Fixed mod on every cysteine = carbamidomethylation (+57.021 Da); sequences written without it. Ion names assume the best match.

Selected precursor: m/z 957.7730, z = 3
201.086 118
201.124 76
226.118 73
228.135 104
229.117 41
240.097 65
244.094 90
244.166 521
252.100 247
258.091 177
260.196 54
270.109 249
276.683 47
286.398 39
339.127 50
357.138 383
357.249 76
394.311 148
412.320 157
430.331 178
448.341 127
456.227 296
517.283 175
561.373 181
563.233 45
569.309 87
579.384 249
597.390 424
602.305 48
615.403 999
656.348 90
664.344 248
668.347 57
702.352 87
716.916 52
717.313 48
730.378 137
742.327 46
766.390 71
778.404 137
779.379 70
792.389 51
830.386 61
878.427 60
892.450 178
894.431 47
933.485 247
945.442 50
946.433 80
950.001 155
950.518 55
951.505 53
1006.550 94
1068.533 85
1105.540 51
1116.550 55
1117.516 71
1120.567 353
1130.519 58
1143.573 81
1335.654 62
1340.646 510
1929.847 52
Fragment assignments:
* 244.166 = y_2
* 1340.646 = y_11
* 357.138 = b_4-H2O
* 1120.567 = y_9
* 456.227 = internal-PCVV
* 270.109 = b_3-H2O
* 664.344 = y_5
* 892.450 = y_7
* 517.283 = y_4
* 201.086 = b_2
* 569.309 = internal-PCVVI
* 357.249 = y_3
* 830.386 = b_8
Rank 1: (+42.01)-ASSSPCVVISDEEQGYDLDLFCIPK
Estimated confidence: highly likely
Could also be: none
Modified residues: acetylation on the N-terminus
Mass error: -0.6 ppm
Explained intensity: 36%
Backbone bonds with an ion: 9 of 24
Protein match: Hypoxanthine phosphoribosyltransferase (hprt1, Q7ZV49)
Taxon: Danio rerio
Observed mass: 2870.297 Da
Order taken from the database: A1-S2, S3-V8, I9-Q14, G15-Y16, D17-L18, D19-L20, P24-K25

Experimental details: Source organism: Danio rerio. The study asks how Notch signaling affects bone regeneration after mandibular injury in zebrafish, using pharmacological Notch inhibition and conditional transgenic Notch stimulation. Proteomics of the regenerating mandible tissue was used to examine how Notch shapes the metabolic landscape of the callus. Sample conditions: material: regenerating mandible tissue. The protease used was trypsin. Tandem mass spectra were obtained on Q Exactive HF. Fragment m/z values are singly charged equivalents where a charge could be assigned, and as recorded otherwise.